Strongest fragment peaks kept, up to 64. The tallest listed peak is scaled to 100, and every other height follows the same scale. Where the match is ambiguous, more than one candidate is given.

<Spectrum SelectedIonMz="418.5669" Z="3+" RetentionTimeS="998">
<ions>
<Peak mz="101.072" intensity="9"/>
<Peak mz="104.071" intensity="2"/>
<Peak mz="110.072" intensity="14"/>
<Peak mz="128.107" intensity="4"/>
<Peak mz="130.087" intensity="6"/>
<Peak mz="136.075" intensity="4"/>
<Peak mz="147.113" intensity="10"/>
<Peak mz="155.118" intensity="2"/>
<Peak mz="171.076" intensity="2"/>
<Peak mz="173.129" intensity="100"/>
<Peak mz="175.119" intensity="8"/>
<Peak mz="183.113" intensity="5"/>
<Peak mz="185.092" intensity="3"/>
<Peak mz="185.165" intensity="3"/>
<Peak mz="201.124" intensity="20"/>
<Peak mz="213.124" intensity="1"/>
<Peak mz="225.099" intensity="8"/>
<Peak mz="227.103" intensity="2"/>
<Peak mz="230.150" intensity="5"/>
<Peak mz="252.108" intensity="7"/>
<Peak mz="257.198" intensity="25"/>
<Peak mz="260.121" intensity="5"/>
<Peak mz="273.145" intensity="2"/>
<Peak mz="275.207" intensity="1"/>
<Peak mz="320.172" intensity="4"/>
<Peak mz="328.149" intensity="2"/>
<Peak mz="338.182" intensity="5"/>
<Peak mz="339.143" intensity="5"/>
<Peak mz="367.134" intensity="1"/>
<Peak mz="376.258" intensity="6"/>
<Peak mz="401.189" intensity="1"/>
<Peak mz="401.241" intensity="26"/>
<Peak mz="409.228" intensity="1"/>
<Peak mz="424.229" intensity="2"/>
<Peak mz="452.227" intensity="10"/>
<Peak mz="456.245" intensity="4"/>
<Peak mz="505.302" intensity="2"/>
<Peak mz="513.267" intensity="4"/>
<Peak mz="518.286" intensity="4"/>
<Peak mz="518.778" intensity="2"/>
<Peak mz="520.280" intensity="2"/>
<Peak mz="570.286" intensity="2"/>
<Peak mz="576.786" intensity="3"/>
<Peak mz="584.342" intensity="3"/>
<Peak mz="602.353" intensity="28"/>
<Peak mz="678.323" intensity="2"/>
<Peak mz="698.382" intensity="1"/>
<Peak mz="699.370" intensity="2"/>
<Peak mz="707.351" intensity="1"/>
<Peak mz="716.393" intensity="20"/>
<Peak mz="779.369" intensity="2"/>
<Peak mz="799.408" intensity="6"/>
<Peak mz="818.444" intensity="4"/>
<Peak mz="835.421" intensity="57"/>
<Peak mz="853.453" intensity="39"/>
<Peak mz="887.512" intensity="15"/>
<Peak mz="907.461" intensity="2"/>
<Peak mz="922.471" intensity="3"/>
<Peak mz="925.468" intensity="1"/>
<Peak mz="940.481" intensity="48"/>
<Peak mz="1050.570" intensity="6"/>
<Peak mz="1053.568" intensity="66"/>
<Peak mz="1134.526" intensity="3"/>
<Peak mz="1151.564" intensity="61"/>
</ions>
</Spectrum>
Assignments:
* 110.072 = imm. H
* 130.087 = y1-NH3+
* 147.113 = y1+
* 173.129 = a2+
* 183.113 = b2-H2O+
* 201.124 = b2+
* 225.099 = SH internal
* 227.103 = PE internal
* 230.150 = TK internal
* 252.108 = HN internal
* 257.198 = y2-H2O+
* 275.207 = y2+
* 320.172 = ISH-H2O internal
* 328.149 = PET internal
* 338.182 = ISH internal
* 339.143 = SHN internal
* 376.258 = y3+
* 401.241 = b4+
* 452.227 = ISHN internal
* 456.245 = PETK internal
* 505.302 = y4+
* 518.286 = y9-H2O++
* 518.778 = y9-NH3++
* 520.280 = b5-H2O+
* 584.342 = y5-H2O+
* 602.353 = y5+
* 698.382 = y6-H2O+
* 699.370 = y6-NH3+
* 716.393 = y6+
* 853.453 = y7+
* 922.471 = y8-H2O+
* 940.481 = y8+
* 1053.568 = y9+
Putative peptide: TVISHNPETKK [near certain]
Modifications: none | Molecular formula: C54H92N16O18 | Calculated mass: 1252.6776 Da | Precursor error: +1.1 ppm | Explained intensity: 69% | Bond coverage: 9 of 10 | Protein match: Large ribosomal subunit protein uL2 (RPL8, P62917) | Protein positions: 135-145 | Neutral mass: 1252.679 Da | Order not fixed by the main ion series: T1-V2

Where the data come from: The sample originates from Homo sapiens. Experimental condition: extract: MHC class I immunoprecipitated peptides. No protease digestion was performed before the peptides were measured. Spectra were acquired on orbitrap.